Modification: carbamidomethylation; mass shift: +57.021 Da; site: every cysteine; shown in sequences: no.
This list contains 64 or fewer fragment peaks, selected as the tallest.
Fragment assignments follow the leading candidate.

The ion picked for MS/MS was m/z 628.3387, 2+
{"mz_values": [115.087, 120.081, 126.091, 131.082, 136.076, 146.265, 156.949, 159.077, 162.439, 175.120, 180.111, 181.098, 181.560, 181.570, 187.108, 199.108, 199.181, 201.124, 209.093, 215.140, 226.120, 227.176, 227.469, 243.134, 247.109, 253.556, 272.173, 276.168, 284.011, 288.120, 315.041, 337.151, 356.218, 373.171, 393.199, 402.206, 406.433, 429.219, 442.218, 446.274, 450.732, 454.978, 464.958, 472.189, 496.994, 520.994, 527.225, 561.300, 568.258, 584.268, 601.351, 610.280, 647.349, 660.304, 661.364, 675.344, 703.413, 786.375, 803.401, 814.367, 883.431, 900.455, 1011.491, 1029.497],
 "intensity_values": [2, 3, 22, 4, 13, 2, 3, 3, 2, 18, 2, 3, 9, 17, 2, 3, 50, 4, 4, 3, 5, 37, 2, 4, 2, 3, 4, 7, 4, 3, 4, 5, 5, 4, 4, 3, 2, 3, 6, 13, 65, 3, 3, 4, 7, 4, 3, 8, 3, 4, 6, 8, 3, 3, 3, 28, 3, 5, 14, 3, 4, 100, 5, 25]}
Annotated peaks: 900.455 (y7) | 450.732 (y7++) | 199.181 (a2) | 227.176 (b2) | 675.344 (y5) | 1029.497 (y8) | 126.091 (K(ac)-NH3 immonium) | 175.120 (y1) | 803.401 (y6) | 446.274 (y3) | 561.300 (y4) | 276.168 (y2) | 442.218 (y7-NH3++) | 226.120 (internal PQ) | 1011.491 (y8-H2O) | 786.375 (y6-NH3) | 356.218 (b3) | 393.199 (y6-H2O++) | 883.431 (y7-NH3) | 243.134 (internal LE) | 215.140 (internal LE-CO) | 402.206 (y6++)
Interpretation: LLEPQNDK(+42.01)TR
Assignment confidence: almost certain, 99%
Modifications: acetylation on K8 | Formula: C53H90N16O19 | Calculated monoisotopic mass: 1254.6568 Da | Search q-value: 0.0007 | Protein: Small ribosomal subunit protein bS1m (MRP51, Q02950) | Protein positions: 297-306 | Observed mass: 1254.663 Da | Order not shown by the fragments: none

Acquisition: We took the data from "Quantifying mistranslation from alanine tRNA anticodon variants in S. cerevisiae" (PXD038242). Sample organism: Saccharomyces cerevisiae. The study measures how much alanine is wrongly incorporated into yeast proteins when cells express one of 57 alanine tRNAs with altered anticodons. Each strain carries a single-copy plasmid with one tRNA variant under doxycycline induction, and the proteome is analysed by LC-MS/MS to detect substitutions of the codon-specified amino acid by alanine. enzyme=trypsin. Instrument: Orbitrap Eclipse, HCD.